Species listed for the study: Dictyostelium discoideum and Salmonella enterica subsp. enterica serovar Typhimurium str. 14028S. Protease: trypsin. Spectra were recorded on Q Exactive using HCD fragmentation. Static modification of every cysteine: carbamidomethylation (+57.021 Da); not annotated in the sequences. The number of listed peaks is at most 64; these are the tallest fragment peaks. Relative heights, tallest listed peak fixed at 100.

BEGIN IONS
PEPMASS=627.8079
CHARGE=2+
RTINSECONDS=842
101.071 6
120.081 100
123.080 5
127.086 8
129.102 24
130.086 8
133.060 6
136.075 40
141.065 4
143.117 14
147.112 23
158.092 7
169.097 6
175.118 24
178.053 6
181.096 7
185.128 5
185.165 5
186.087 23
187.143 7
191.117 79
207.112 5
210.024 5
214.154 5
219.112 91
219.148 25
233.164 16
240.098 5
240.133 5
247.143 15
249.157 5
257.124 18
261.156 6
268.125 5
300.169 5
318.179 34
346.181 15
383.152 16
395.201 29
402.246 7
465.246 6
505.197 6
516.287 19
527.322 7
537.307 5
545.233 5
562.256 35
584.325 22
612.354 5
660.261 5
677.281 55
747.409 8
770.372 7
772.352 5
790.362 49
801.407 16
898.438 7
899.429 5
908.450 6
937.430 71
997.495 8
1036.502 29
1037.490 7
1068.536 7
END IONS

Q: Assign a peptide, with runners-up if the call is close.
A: {"AFVFIDSEGNR": "99%"}

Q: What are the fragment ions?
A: 120.081 = imm(F) | 219.112 = b2 | 191.117 = a2 | 937.430 = y8 | 677.281 = y6 | 790.362 = y7 | 562.256 = y5 | 318.179 = b3 | 1036.502 = y9 | 219.148 = FV-CO internal | 175.118 = y1 | 233.164 = FI-CO internal | 247.143 = FV internal | 346.181 = y3 | 158.092 = y1-NH3 | 465.246 = b4 | 261.156 = FI internal | 545.233 = y5-NH3 | 660.261 = y6-NH3 | 300.169 = b3-H2O | 772.352 = y7-H2O

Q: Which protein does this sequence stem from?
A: Neutral ceramidase A (dcd2A, Q54BK2, Dictyostelium discoideum), residues 79 to 89.

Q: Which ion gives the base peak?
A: You are looking at imm(F) at m/z 120.081, which corresponds to the immonium ion of phenylalanine.